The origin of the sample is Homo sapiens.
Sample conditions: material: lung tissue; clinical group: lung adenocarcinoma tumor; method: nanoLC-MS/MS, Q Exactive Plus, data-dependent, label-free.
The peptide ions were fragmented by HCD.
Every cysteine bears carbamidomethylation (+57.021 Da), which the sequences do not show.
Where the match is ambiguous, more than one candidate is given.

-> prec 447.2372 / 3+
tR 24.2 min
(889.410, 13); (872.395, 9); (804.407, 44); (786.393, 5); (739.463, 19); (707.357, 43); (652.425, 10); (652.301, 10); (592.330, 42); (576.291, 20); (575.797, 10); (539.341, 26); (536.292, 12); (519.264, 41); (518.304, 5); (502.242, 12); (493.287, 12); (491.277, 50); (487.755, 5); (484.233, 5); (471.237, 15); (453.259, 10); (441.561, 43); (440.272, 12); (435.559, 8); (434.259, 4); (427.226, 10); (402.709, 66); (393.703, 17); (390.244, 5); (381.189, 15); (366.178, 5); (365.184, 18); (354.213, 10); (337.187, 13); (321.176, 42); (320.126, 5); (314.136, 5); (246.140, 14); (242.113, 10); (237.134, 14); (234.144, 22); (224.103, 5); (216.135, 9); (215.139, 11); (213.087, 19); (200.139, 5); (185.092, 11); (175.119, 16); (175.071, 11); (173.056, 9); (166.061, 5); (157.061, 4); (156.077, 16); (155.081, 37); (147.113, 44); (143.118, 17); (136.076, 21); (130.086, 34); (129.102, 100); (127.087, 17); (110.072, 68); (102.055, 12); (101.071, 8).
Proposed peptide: (+43.01)-KQVHPDTGISSK (secure)
Modifications: carbamylation on the N-terminus | Chemical formula: C56H94N18O20 | Share of listed intensity explained: 68% | Bond coverage: 9 of 11 | Measured neutral mass: 1338.690 Da | Residues whose order the peaks leave open: K1-V3
Peak labels:
- y1-H2O, 129.102
- Imm-H, 110.072
- y8++, 402.709
- y5, 491.277
- y1, 147.113
- y8, 804.407
- y7, 707.357
- precursor-NH3+++, 441.561
- y6, 592.330
- y3, 321.176
- b4-NH3, 519.264
- y1-NH3, 130.086
- y2, 234.144
- y11-NH3++, 576.291
- internal PD, 213.087
- y8-H2O++, 393.703
- y9++, 471.237
- internal VH, 237.134
- y5++, 246.140
- b8-NH3, 889.410
- b4, 536.292
- internal SS, 175.071
- internal PD-CO, 185.092
- y11-H2O++, 575.797
- y2-H2O, 216.135
- Imm-Q, 101.071
- y8-H2O, 786.393
- b6-NH3++, 366.178
- internal PDT, 314.136
- internal SS-H2O, 157.061
- y4, 434.259